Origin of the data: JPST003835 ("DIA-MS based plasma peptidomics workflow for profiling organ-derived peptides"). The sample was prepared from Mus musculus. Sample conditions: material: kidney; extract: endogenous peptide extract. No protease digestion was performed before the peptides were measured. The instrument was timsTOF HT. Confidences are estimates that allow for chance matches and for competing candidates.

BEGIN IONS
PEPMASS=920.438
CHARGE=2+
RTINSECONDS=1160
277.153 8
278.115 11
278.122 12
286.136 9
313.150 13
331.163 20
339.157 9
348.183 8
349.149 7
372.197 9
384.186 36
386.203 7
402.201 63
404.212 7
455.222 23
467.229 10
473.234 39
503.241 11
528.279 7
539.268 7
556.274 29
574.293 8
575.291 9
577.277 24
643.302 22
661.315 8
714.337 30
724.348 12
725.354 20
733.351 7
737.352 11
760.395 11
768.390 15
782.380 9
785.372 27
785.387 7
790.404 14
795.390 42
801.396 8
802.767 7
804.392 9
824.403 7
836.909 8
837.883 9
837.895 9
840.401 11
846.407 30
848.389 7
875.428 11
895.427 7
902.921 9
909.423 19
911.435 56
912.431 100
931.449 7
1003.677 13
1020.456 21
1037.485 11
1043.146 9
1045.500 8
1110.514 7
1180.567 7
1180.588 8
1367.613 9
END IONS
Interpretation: AASTAATSAAQNAFKGNQM - 99%
PTMs: none | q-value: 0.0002 | Protein match: Secretory carrier-associated membrane protein 1 (Scamp1, Q8K021) | Protein positions: 320-338 | Precursor neutral mass: 1838.861 Da | Stretches of unproven order: A1-T4, K15-N17, Q18-M19
Explained peaks: [(278.115, "y2"), (313.150, "b4-H2O"), (331.163, "b4"), (384.186, "b5-H2O"), (402.201, "b5"), (455.222, "b6-H2O"), (473.234, "b6"), (556.274, "b7-H2O"), (574.293, "b7"), (577.277, "y5"), (643.302, "b8-H2O"), (661.315, "b8"), (714.337, "b9-H2O"), (724.348, "y6"), (785.372, "b10-H2O"), (795.390, "y7"), (836.909, "b18-H2O++"), (840.401, "y17-H2O++"), (909.423, "y8"), (911.435, "prec-H2O++"), (931.449, "b11"), (1020.456, "y9-NH3"), (1037.485, "y9"), (1045.500, "b12"), (1367.613, "y13")]